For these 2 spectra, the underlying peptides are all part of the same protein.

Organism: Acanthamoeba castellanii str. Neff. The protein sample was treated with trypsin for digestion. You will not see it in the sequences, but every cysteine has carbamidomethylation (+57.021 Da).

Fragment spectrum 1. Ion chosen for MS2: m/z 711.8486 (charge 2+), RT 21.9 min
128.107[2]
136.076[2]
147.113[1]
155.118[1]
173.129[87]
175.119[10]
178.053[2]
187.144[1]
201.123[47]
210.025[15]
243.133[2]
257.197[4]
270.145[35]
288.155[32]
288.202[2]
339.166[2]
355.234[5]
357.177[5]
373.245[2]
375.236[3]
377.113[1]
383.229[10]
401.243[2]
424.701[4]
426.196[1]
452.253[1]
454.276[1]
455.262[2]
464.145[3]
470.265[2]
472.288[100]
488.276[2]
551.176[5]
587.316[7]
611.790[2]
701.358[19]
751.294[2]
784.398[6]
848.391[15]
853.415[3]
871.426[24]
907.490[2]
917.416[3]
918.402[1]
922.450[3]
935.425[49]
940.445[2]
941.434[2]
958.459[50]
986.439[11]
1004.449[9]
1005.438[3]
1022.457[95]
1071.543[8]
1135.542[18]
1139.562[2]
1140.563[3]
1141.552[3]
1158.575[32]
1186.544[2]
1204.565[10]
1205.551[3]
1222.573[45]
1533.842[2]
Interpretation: SISLSSM[Oxidation]NDPSLR, probability 0.99
Fragment matches: a2+ 173.129; y1+ 175.119; b2+ 201.123; b3-H2O+ 270.145; b3+ 288.155; y2+ 288.202; a4+ 373.245; y3+ 375.236; int. M[Oxidation]ND 377.113; b4-H2O+ 383.229; b4+ 401.243; y7++ 424.701; y4-H2O+ 454.276; y4-NH3+ 455.262; int. SM[Oxidation]ND 464.145; b5-H2O+ 470.265; y4+ 472.288; b5+ 488.276; y5+ 587.316; y11++ 611.790; y6+ 701.358; y7-CH4SO+ 784.398; y7+ 848.391; y8-CH4SO+ 871.426; y8-H2O+ 917.416; y8-NH3+ 918.402; y8+ 935.425; y9-CH4SO+ 958.459; y9-H2O+ 1004.449; y9-NH3+ 1005.438; y9+ 1022.457; y10-CH4SO+ 1071.543; y10+ 1135.542; y11-CH4SO+ 1158.575; y11-H2O+ 1204.565; y11-NH3+ 1205.551; y11+ 1222.573

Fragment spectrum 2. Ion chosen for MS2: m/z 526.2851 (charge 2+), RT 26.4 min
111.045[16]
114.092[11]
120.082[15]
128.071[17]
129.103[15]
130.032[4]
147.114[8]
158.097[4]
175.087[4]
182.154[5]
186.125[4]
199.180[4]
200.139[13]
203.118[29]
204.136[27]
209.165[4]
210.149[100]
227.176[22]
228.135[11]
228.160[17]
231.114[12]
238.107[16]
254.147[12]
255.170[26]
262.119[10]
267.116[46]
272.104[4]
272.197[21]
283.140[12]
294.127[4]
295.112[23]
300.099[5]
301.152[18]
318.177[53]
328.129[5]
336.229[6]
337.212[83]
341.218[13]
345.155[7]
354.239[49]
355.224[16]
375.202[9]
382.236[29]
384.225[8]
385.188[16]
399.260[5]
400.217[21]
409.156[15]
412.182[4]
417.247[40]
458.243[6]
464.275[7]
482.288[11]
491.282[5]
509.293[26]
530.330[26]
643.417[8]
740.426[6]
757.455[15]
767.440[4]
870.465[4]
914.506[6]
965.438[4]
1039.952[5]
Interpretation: M[Oxidation]FNLIVNGK, probability 0.99
Fragment matches: F immonium 120.082; y1-H2O+ 129.103; y1+ 147.114; y2-H2O+ 186.125; y2+ 204.136; b2-CH4SO+ 231.114; a2+ 267.116; b2+ 295.112; y3-NH3+ 301.152; y3+ 318.177; int. NLI 341.218; b3-CH4SO+ 345.155; int. FNL 375.202; int. IVNG 384.225; y4-NH3+ 400.217; b3+ 409.156; y4+ 417.247; b4-CH4SO+ 458.243; y5+ 530.330; y6+ 643.417; y7-NH3+ 740.426; y7+ 757.455

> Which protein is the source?
Choice-of-anchor A domain-containing protein (ACA1_164810, L8GRM4).

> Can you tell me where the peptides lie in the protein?
MFNLIVNGK (343-351), SISLSSMNDPSLR (364-376).

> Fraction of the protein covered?
They cover 22 of 532 residues (4%).